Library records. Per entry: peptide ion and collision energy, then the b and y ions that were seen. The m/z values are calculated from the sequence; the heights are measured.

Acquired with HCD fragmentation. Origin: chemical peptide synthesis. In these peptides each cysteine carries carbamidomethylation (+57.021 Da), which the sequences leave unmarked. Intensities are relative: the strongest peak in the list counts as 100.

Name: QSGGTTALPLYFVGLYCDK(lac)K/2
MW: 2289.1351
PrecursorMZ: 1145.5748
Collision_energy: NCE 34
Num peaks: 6
147.1128 23 y1
216.0979 18 b2
347.2289 100 y2
462.2558 25 y3
603.2733 24 b7
955.4553 17 y7

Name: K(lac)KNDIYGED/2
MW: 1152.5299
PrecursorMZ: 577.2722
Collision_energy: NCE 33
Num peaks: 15
134.0448 25 y1
263.0874 10 y2
279.6477 4 b4^2
320.1089 11 y3
329.2183 21 b2
336.1898 3 b5^2
443.2613 7 b3
446.2322 3 b7^2
483.1722 13 y4
558.2882 42 b4
671.3723 45 b5
834.4356 28 b6
891.4570 31 b7
953.4211 100 y8
1020.4996 4 b8

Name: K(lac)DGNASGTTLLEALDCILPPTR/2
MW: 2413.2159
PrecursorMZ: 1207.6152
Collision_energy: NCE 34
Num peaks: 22
175.1190 5 y1
276.1666 1 y2
316.1503 9 b2
373.1718 5 b3
373.2194 7 y3
470.2722 100 y4
487.2147 8 b4
558.2518 12 b5
583.3562 13 y5
645.2839 2 b6
696.4403 3 y6
702.3053 1 b7
803.3530 1 b8
856.4709 1 y7
904.4007 1 b9
972.9828 1 b18^2
1017.4847 2 b10
1130.5688 1 b11
1259.6113 1 b12
1330.6486 1 b13
1558.7595 1 b15
1769.9467 4 y16

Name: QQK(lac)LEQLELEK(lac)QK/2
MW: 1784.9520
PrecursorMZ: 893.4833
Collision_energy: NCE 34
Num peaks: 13
147.1128 44 y1
257.1244 41 b2
275.1714 30 y2
457.2405 35 b3
475.2875 100 y3
604.3301 42 y4
717.4141 43 y5
846.4567 47 y6
959.5408 49 y7
1087.5994 37 y8
1216.6420 70 y9
1329.7261 44 y10
1529.8422 13 y11

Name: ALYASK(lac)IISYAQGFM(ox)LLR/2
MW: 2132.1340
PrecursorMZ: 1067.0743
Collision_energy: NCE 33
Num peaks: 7
175.1190 88 y1
348.1918 53 b3
951.5081 40 y8
1114.5714 39 y9
1201.6034 85 y10
1314.6875 100 y11
1427.7715 55 y12

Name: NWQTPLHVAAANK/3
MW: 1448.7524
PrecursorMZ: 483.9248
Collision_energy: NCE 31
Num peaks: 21
147.1128 100 y1
202.1186 6 y4^2
261.1557 13 y2
287.1714 1 y6^2
301.1295 21 b2
332.1928 6 y3
355.7008 12 y7^2
403.2299 8 y4
412.2429 6 y8^2
439.2194 4 b7^2
460.7693 32 y9^2
474.2671 36 y5
511.2931 38 y10^2
530.2358 1 b4
573.3355 15 y6
575.3224 8 y11^2
710.3944 13 y7
823.4785 5 y8
920.5312 25 y9
1021.5789 5 y10
1189.6113 1 b11

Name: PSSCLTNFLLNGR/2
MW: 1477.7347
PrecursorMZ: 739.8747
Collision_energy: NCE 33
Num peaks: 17
175.1190 20 y1
185.0921 26 b2
232.1404 15 y2
272.1241 10 b3
346.1833 25 y3
432.1548 22 b4
459.2674 35 y4
545.2388 7 b5
572.3515 30 y5
719.4199 31 y6
760.3294 5 b7
833.4628 47 y7
934.5105 100 y8
1047.5946 53 y9
1207.6252 30 y10
1294.6572 55 y11
1381.6892 54 y12

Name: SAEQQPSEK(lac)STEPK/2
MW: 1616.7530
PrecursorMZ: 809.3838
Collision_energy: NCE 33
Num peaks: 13
147.1128 6 y1
159.0764 15 b2
244.1656 23 y2
288.1190 16 b3
373.2082 6 y3
416.1776 14 b4
537.7693 8 y9^2
544.2361 11 b5
561.2878 7 y5
761.4039 10 y6
977.4786 7 y8
1074.5314 100 y9
1202.5900 6 y10